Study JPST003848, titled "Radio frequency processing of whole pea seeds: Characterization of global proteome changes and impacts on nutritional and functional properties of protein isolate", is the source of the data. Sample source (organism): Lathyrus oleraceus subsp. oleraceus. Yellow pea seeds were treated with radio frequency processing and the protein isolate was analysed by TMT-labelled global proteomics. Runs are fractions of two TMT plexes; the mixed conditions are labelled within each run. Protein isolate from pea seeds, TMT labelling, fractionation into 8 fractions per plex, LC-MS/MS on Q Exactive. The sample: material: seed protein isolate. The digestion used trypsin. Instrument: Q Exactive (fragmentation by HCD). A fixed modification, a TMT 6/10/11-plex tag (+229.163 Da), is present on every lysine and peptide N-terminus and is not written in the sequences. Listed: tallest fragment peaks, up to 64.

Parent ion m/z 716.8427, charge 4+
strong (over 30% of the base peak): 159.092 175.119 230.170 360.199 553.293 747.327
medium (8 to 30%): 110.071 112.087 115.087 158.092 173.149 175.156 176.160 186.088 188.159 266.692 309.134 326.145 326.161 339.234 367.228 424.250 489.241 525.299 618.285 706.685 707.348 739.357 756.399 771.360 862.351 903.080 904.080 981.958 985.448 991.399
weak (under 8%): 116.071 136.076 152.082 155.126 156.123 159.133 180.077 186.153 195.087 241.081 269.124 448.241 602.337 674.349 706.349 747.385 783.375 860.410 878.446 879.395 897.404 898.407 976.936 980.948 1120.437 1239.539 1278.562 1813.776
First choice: HGEWRP[Oxidation]SYEKEEDEEEGQR
ID confidence: moderate, 70%
Could also be: n/a
Measured neutral mass: 2863.342 Da
Annotated peaks:
- y1, 175.119
- y3, 360.199
- y4, 489.241
- y5, 618.285
- y6, 747.327
- y7, 862.351
- y8, 991.399
- y9, 1120.437
- y10++, 739.357
- y14++, 985.448
- y16+++, 771.360
- b1, 367.228
- b2, 424.250
- b3, 553.293
- b5++, 448.241
- b13+++, 706.685
- y1-NH3, 158.092
- y14-NH3++, 976.936
- b5-NH3, 878.446
- a1, 339.234
- a3, 525.299
- internal GQ, 186.088
- immonium H, 110.071
- immonium R-NH3, 112.087
- immonium Y, 136.076
- immonium W, 159.092
- tag ion, 230.170